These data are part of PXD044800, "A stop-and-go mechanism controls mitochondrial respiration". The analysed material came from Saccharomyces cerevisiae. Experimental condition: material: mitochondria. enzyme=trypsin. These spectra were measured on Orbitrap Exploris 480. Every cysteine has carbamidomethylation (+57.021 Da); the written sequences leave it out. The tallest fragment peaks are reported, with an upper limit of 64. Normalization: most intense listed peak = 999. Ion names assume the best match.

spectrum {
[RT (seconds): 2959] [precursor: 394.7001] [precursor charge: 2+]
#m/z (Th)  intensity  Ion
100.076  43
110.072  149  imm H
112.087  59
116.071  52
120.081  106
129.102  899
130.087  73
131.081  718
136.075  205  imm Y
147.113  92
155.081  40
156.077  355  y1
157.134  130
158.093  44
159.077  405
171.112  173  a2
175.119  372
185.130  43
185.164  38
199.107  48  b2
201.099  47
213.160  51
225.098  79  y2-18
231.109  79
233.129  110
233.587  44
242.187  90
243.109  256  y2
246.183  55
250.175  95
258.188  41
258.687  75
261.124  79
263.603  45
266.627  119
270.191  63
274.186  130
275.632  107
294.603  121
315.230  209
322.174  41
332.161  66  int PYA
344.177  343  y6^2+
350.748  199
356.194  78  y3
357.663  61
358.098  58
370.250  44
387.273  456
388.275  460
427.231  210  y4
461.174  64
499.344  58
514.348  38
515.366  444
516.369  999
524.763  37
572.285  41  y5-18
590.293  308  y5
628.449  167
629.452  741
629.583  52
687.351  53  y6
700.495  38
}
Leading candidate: TPYALSH
How sure: 99%
Modified residues: none; Calculated monoisotopic mass: 787.3865 Da; Error: -1.0 ppm; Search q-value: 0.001; Protein: Cytochrome c oxidase subunit 8, mitochondrial (COX8, P04039); Organism: Saccharomyces cerevisiae; Observed mass: 787.386 Da; Termini: one end was not made by the enzyme; Stretches of unproven order: none